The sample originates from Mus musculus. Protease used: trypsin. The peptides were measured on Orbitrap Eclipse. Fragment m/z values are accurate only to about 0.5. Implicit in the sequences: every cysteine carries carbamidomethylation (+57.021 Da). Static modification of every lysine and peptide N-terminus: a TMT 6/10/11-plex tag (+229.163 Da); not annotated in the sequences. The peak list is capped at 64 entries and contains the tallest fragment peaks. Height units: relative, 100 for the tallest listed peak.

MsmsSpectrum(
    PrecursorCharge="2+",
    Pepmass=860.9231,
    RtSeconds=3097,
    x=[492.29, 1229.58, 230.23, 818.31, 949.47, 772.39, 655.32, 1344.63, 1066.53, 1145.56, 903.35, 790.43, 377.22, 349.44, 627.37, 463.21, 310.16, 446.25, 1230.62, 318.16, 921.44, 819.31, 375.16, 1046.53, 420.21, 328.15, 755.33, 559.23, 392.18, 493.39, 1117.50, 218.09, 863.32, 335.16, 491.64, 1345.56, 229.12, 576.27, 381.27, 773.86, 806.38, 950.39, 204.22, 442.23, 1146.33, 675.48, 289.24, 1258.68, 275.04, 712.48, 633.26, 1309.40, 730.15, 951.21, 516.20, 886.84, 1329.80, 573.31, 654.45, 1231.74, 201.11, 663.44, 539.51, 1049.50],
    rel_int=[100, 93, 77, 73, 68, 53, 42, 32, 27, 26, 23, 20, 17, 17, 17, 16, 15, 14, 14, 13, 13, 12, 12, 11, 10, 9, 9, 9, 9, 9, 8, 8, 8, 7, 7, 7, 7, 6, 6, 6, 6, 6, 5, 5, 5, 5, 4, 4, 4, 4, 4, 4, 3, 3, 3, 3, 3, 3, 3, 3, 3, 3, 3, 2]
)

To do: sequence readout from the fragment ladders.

Precursor (2+) at m/z 860.9231: neutral mass 1719.832 Da.

We read the y series from the C-terminus, starting from water plus a proton (19.018):
y2 335.16: +316.14 = possibly C(+57.02) + R (order not shown)
y3 392.18: +57.02 = G
y4 463.21: +71.03 = A
y5 576.27: +113.06 = L/I
y6 675.48: +99.21 = V
y7 772.39: +96.91 = P
y8 903.35: +130.96 = M
y9 1066.53: +163.18 = Y
y10 1229.58: +163.05 = Y
y11 1344.63: +115.05 = D
From the last y ion to the whole peptide (MH+): 376.21 = F with the terminal +229.16

b series, reading in from the N-terminus, initial value a proton (1.007):
b1 377.22: +376.21 = F with the terminal +229.16
b2 492.29: +115.07 = D
b3 655.32: +163.03 = Y
b4 818.31: +162.99 = Y
b5 949.47: +131.16 = M
b6 1046.53: +97.06 = P
b7 1145.56: +99.03 = V
b8 1258.68: +113.12 = L/I
b9 1329.80: +71.12 = A
MH+ - H2O - last b ion: 373.03 = a gap, not read here

So far the sequence reads FDYYMPVLAG[316.14 Da], with masses in place of the unread parts. L stands for leucine or isoleucine, which have the same mass.

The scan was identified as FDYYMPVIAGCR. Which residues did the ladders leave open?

Gap 316.14 -> C(+57.02)R (316.132)
Calculated mass 1719.832 Da; observed 1719.832 Da.

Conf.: 99%
Fragment matches: {"492.29": "b2", "1229.58": "y10", "818.31": "b4", "949.47": "b5", "772.39": "y7", "655.32": "b3", "1344.63": "y11", "1066.53": "y9", "1145.56": "b7", "903.35": "y8", "790.43": "a4", "377.22": "b1", "627.37": "a3", "463.21": "y4", "446.25": "y4-NH3", "1230.62": "y10 iso1", "318.16": "y2-NH3", "921.44": "a5", "819.31": "b4 iso1", "375.16": "y3-NH3", "1046.53": "b6", "755.33": "y7-NH3", "559.23": "y5-NH3", "392.18": "y3", "493.39": "b2 iso1", "335.16": "y2", "1345.56": "y11 iso1", "576.27": "y5", "950.39": "b5 iso1", "675.48": "y6", "1258.68": "b8", "1329.80": "b9", "1049.50": "y9-NH3"}